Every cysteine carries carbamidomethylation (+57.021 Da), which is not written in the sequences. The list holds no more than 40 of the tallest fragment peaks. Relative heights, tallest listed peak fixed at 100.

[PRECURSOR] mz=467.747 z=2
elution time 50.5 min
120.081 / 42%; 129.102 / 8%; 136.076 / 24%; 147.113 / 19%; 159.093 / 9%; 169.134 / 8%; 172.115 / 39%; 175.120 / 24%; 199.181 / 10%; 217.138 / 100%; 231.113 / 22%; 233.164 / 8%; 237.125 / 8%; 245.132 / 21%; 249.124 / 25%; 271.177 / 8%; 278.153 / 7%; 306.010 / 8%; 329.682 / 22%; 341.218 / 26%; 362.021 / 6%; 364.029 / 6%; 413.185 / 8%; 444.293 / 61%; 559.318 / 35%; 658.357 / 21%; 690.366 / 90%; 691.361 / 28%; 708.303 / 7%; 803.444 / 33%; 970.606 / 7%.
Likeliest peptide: MLMDGVLR
Confidence: confident, 99%
Alternatives: none
Molecular formula: C39H71N11O11S2
Matched intensity: 50%
Bond coverage: 5 of 7
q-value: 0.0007
Organism: Brucella abortus
Residues the ladder does not order: G5-L7
What each peak is:
y1	175.12
a2	217.14
b2	245.13
y2-17	271.18
y4	444.29
y5	559.32
y6	690.37
y7	803.44

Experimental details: The biological material was derived from Brucella abortus. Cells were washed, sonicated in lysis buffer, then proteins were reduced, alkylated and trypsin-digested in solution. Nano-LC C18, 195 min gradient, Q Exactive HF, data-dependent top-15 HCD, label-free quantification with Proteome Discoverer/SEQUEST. Sample details: strain: 104-M; material: cells. Proteins were cut into peptides with trypsin.